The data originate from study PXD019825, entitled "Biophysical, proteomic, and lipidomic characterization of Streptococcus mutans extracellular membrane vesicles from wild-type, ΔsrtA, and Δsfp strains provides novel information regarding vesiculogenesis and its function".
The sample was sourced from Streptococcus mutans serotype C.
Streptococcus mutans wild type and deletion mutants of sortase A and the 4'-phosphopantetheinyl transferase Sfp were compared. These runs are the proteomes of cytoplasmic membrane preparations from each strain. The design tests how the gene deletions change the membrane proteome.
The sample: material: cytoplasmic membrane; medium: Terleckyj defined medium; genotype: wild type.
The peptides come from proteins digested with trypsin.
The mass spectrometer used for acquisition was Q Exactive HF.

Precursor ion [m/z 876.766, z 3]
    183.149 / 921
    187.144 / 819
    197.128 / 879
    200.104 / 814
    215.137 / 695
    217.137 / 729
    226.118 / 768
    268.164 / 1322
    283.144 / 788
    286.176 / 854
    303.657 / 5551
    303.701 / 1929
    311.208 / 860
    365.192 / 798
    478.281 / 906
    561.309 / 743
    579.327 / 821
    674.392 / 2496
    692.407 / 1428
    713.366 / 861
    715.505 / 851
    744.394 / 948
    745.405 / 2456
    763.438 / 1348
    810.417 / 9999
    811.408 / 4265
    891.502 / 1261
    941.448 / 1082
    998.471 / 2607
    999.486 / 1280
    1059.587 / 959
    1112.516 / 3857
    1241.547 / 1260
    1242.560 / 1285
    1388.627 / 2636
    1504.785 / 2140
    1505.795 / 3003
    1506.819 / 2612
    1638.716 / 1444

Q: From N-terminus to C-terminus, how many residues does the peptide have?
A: A total of 23 residues.

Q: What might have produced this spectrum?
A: GHAVLTLAQVSYFENGMPFEYVR (secure, 99%)

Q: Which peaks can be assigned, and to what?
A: 810.417 (y6), 1112.516 (y9), 1388.627 (y11), 998.471 (y8), 674.392 (b7-H2O), 1638.716 (y13), 692.407 (b7), 763.438 (b8), 268.164 (TLA-H2O internal), 1242.560 (y10 iso1), 891.502 (b9), 1241.547 (y10), 941.448 (y7), 1059.587 (b11-H2O), 478.281 (b5), 197.128 (LT-H2O internal), 713.366 (y5), 286.176 (TLA internal), 579.327 (b6), 187.144 (LT-CO internal), 200.104 (AQ internal), 365.192 (b4), 561.309 (b6-H2O), 215.137 (LT internal)

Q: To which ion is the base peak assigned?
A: Peak m/z 810.417 -> y6: the last 6 residues (PFEYVR), charge 1+.

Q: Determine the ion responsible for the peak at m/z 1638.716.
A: That's y13 at m/z 1638.716, in other words the last 13 residues (SYFENGMPFEYVR), charge 1+.

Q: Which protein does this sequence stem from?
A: GntR family transcriptional regulator (IGS65_002925, A0AAX1K471), residues 195 to 217.